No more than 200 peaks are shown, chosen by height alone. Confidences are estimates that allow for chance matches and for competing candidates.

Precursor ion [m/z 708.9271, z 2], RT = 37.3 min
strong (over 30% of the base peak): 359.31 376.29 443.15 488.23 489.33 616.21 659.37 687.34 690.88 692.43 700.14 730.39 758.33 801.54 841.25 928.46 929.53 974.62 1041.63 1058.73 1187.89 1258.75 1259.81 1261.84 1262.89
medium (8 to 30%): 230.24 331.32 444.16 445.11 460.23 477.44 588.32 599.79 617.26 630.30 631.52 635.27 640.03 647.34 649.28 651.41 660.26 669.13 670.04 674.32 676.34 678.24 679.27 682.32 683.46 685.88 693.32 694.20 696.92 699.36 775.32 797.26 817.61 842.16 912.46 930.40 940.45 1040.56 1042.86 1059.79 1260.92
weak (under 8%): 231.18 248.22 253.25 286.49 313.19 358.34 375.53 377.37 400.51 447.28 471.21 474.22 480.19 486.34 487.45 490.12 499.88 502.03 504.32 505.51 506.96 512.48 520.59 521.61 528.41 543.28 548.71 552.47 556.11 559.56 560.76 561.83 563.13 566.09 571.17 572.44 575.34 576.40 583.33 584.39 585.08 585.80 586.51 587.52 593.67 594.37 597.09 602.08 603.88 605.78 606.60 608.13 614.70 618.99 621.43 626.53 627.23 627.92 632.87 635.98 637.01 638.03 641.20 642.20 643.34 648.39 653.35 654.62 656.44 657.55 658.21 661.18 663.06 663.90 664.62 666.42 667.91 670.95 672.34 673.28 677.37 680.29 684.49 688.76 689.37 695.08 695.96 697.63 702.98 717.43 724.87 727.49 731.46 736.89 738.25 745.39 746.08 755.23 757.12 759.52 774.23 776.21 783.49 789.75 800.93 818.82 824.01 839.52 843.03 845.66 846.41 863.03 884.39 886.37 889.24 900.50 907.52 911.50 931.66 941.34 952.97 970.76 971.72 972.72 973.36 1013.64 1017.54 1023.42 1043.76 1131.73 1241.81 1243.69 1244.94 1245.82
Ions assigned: y1 at 376.29 | y2 at 489.33 | y3 at 659.37 | y4 at 730.39 | y5 at 801.54 | y6 at 929.53 | y7 at 1058.73 | b1 at 359.31 | b2 at 488.23 | b3 at 616.21 | b4 at 687.34 | b5 at 758.33 | b6 at 928.46 | b7 at 1041.63 | y7-H2O at 1040.56 | a1 at 331.32 | a2 at 460.23 | a3 at 588.32 | p-H2O(2+) at 700.14 | y1+i at 377.37 | b3+i at 617.26 | y3+i at 660.26 | y4+i at 731.46 | b5+i at 759.52 | y6+i at 930.40 | y7+i at 1059.79
Rank 1: (tmt)-EEQAAK(ac)LK(tmt)
Assignment confidence: very high, 99%
PTMs: a TMT 6/10/11-plex tag on the N-terminus, acetylation on K6 and a TMT 6/10/11-plex tag on K8
Calculated mass: 1415.8390 Da
Precursor mass error: +0.5 ppm
Explained intensity: 44%
Backbone bonds with an ion: 7 of 7
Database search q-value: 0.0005
Species: Homo sapiens

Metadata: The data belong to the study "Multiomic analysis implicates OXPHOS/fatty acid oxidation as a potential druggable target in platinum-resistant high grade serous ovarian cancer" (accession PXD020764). This sample is of Homo sapiens origin. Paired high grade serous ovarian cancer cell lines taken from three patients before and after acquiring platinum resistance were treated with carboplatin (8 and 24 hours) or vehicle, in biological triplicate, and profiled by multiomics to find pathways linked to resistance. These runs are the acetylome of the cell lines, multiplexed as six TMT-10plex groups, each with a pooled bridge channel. The digest was prepared with trypsin. Acquisition details: instrument Orbitrap Fusion, fragmentation CID. Fragment masses are of low resolution, good to about 0.5 m/z.